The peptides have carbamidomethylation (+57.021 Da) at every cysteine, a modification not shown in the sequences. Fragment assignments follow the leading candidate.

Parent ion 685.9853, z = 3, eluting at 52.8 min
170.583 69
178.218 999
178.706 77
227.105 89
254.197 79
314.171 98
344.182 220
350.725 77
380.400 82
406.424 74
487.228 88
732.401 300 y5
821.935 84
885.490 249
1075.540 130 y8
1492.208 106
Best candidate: VGMGSSYNGQDEVDIK[GG]SR - uncertain
Precursor neutral mass: 2054.934 Da

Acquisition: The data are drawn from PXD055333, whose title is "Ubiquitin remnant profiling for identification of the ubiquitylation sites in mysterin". The biological source of the sample is Homo sapiens. Experimental condition: strain: HEK293T; material: cells; genotype: mysterin wild type overexpression; extract: K-ε-GG ubiquitin remnant peptide enrichment. Digestion: trypsin. Spectra were acquired by HCD fragmentation; the instrument was Orbitrap Fusion Lumos.